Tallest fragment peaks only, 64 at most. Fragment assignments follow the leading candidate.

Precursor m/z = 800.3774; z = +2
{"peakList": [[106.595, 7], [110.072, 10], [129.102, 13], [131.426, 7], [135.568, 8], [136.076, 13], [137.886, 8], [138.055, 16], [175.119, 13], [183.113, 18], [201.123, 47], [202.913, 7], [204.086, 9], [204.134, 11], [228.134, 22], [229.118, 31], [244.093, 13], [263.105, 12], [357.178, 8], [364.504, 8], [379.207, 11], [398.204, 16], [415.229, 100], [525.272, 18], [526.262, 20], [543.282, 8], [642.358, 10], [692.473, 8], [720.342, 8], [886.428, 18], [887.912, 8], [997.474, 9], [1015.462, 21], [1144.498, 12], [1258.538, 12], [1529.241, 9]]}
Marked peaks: 129.102 [y(1)-H2O], 201.123 [a(2)], 204.134 [y(2)], 228.134 [LN internal], 229.118 [b(2)], 244.093 [NE internal], 357.178 [LNE internal], 398.204 [y(4)-NH3], 415.229 [y(4)], 526.262 [y(5)-NH3], 543.282 [y(5)], 642.358 [y(6)], 886.428 [y(8)], 997.474 [y(9)-H2O], 1015.462 [y(9)], 1144.498 [y(10)], 1258.538 [y(11)]
Candidate: EVLNEEDEVQPNGK
ID confidence: 0.99
Modified residues: none
Calculated mass: 1598.7424 Da
Precursor mass error: -1.3 ppm
Cleavages seen: 9 of 13
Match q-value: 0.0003
Species: Homo sapiens
Neutral mass: 1598.740 Da
Order taken from the database: E1-V2, D7-E8, P11-N12, G13-K14

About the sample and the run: Sample organism: Homo sapiens. Sample details: strain: VCaP; material: prostate cancer cell line. The peptides come from proteins digested with trypsin. Precursors were fragmented using HCD; instrument: Q Exactive Plus.